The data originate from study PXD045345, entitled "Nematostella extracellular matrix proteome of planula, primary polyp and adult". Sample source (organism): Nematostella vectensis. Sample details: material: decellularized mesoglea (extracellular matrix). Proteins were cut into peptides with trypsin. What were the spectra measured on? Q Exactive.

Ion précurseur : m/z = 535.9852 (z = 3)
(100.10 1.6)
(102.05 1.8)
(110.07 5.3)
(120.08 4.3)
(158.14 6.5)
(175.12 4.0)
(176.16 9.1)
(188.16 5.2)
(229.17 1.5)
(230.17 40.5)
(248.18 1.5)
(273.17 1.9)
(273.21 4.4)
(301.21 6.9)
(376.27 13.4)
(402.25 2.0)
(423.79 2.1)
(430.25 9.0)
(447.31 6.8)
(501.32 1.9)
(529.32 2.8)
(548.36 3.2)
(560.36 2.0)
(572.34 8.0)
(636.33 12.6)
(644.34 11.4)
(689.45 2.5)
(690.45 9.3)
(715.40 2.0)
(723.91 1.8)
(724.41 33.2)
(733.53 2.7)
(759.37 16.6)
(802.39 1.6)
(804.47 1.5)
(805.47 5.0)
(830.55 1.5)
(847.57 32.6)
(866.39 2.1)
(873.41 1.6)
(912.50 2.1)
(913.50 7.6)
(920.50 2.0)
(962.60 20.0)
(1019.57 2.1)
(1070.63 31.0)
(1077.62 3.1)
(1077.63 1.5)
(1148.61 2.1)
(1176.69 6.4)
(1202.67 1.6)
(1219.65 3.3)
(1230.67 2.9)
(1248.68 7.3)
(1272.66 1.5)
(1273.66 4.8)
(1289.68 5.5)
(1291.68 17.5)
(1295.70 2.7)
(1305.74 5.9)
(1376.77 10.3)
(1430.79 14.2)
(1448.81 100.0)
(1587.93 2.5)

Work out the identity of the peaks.
- 376.27: y1
- 733.53: y2
- 847.57: y3
- 962.60: y4
- 1077.63: y5
- 1176.69: y6
- 1305.74: y7
- 301.21: b1
- 430.25: b2
- 529.32: b3
- 644.34: b4
- 759.37: b5
- 873.41: b6
- 1230.67: b7
- 830.55: y3-17
- 273.21: a1
- 402.25: a2
- 501.32: a3
- 1202.67: a7
- 102.05: E immonium
- 230.17: cleaved tag

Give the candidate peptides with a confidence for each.
(tmt)-AEVDDNK(tmt)K(tmt)
Match confidence: high, 99%
Runners-up: none